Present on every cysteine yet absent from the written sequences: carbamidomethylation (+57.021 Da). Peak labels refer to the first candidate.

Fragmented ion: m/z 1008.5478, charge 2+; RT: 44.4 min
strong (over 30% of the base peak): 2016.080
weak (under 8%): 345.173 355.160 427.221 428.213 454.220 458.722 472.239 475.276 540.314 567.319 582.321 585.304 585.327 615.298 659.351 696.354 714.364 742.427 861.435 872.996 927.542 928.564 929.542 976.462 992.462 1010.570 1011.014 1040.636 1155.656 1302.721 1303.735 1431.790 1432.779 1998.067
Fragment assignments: y8 = 927.542 | y9 = 1040.636 | y10 = 1155.656 | y11 = 1302.721 | y12 = 1431.790 | y15²⁺ = 872.996 | b5 = 472.239 | b6 = 585.327 | b7 = 714.364 | b8 = 861.435 | b9 = 976.462 | b4-H2O = 355.160 | b6-H2O = 567.319 | b7-H2O = 696.354 | precursor = 2016.080
Putative peptide: VGDTVIEFDLPLLEEKAK (strong, 90%)
Modifications: none; Formula: C92H150N20O30; Bonds covered: 7 of 17; Precursor neutral mass: 2015.081 Da

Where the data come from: Species listed for the study: Saccharomyces cerevisiae and Escherichia coli str. K-12 substr. W3110. Conditions of this sample: extract: newly synthesised protein eluate (amino acid-blocked streptavidin beads). Digested with trypsin. For these measurements the instrument was Bruker Daltonics timsTOF series.